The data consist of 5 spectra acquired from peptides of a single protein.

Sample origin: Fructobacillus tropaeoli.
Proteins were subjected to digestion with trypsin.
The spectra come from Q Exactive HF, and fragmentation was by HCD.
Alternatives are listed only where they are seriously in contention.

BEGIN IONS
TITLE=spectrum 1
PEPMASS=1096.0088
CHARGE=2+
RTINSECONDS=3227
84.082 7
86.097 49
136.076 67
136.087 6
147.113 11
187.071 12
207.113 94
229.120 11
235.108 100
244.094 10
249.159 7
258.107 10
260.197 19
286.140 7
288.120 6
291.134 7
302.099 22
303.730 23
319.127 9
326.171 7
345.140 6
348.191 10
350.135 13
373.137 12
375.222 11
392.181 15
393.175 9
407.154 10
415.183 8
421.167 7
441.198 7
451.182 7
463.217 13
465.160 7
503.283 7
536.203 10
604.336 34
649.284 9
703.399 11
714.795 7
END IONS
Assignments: K-NH3 immonium = 84.082; L/I immonium = 86.097; Y immonium = 136.076; y1+ = 147.113; internal GE = 187.071; a2+ = 207.113; internal LD = 229.120; b2+ = 235.108; internal QD = 244.094; y2+ = 260.197; internal LDG = 286.140; internal TAD = 288.120; internal DGE = 302.099; internal PEV = 326.171; internal TQD = 345.140; b3+ = 348.191; internal GEY = 350.135; y3+ = 375.222; internal YLD = 392.181; internal LDGE = 415.183; internal GEYT = 451.182; b4+ = 463.217; internal DGEY = 465.160; y4+ = 503.283; y5+ = 604.336; b6+ = 649.284; y6+ = 703.399
Assignment: AYLDGEYTADYPEVTQDLK, 0.99

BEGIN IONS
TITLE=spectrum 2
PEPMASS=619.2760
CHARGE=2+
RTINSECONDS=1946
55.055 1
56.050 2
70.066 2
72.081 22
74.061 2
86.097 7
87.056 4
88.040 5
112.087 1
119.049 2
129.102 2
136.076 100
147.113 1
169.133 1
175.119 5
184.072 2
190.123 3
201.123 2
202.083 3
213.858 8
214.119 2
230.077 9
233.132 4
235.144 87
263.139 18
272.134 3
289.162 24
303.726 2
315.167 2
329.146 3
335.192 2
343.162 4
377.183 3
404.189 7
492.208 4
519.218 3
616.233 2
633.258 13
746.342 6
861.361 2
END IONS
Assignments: V immonium = 72.081; L/I immonium = 86.097; N immonium = 87.056; D immonium = 88.040; R-NH3 immonium = 112.087; Y immonium = 136.076; y1+ = 175.119; internal ND-CO = 202.083; internal VN = 214.119; internal ND = 230.077; a2+ = 235.144; b2+ = 263.139; y2-NH3+ = 272.134; y2+ = 289.162; internal VND = 329.146; internal NDI = 343.162; b3+ = 377.183; y3+ = 404.189; b4+ = 492.208; y4+ = 519.218; y5-NH3+ = 616.233; y5+ = 633.258; y6+ = 746.342
Assignment: YVNDINDDNR, 0.99

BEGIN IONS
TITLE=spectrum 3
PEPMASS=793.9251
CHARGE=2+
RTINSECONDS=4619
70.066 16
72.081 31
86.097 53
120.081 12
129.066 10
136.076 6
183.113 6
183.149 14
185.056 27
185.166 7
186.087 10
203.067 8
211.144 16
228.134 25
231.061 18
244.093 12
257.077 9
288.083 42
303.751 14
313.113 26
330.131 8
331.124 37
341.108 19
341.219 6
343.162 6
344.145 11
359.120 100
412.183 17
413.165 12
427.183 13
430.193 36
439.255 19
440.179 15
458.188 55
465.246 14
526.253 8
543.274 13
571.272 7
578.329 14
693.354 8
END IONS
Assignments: P immonium = 70.066; V immonium = 72.081; L/I immonium = 86.097; F immonium = 120.081; internal GA = 129.066; internal LP-CO = 183.149; a2+ = 203.067; internal LP = 211.144; internal LN = 228.134; b2+ = 231.061; internal DGA = 244.093; b3+ = 288.083; a4+ = 331.124; b4-H2O+ = 341.108; internal GAVL = 341.219; internal DLN = 343.162; b4+ = 359.120; a5+ = 430.193; internal PILD = 439.255; b5-H2O+ = 440.179; b5+ = 458.188; y4+ = 465.246; a6+ = 543.274; b6+ = 571.272; y5+ = 578.329; y6+ = 693.354
Assignment: N[Deamidated]DGAVLPILDLNGFK, 0.98

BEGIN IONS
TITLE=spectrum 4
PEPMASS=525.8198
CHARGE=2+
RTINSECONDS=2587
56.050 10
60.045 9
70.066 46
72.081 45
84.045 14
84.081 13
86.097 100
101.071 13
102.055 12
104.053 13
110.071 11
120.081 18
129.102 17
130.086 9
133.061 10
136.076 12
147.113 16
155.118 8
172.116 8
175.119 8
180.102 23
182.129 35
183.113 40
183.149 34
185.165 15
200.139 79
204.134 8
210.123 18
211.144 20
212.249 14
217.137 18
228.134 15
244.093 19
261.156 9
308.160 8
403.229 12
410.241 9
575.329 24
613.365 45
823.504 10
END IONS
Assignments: P immonium = 70.066; V immonium = 72.081; Q-NH3 immonium = 84.045; K-NH3 immonium = 84.081; L/I immonium = 86.097; a1+ = 101.071; y1-H2O+ = 129.102; y1-NH3+ = 130.086; y1+ = 147.113; internal PL-CO = 183.149; a2+ = 200.139; y2+ = 204.134; b2-H2O+ = 210.123; internal PL = 211.144; b2+ = 228.134; b3-NH3+ = 308.160; y4+ = 403.229; internal PLAQ = 410.241; y6+ = 613.365; y8+ = 823.504
Assignment: QVPLPLAQGK, 0.99

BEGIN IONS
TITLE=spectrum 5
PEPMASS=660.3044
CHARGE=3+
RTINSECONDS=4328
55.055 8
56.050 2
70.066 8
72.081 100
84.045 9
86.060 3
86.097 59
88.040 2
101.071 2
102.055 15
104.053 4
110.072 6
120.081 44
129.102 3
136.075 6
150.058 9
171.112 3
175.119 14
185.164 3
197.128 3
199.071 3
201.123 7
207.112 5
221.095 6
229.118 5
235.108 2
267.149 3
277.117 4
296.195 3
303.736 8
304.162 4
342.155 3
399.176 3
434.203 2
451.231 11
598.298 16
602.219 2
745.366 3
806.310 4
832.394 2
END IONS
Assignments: V immonium = 72.081; E-H2O immonium = 84.045; L/I immonium = 86.097; D immonium = 88.040; E immonium = 102.055; H immonium = 110.072; F immonium = 120.081; Y immonium = 136.075; y1+ = 175.119; internal DL-CO = 201.123; internal SF-CO = 207.112; internal DL = 229.118; internal SF = 235.108; internal FE = 277.117; y2+ = 304.162; b3+ = 342.155; b4+ = 399.176; y3-NH3+ = 434.203; y3+ = 451.231; y4+ = 598.298; y5+ = 745.366; b7+ = 806.310; y6+ = 832.394
Assignment: GFHGYEDLVESFFFER, 0.99

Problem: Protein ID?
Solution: Phosphoketolase (FTRO_0080320, A0A3F3H105).

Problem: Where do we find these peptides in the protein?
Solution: AYLDGEYTADYPEVTQDLK (97-115), NDGAVLPILDLNGFK (195-209), QVPLPLAQGK (316-325), YVNDINDDNR (393-402), GFHGYEDLVESFFFER (712-727).

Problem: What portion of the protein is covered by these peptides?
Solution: 70 of 817 residues covered (9%).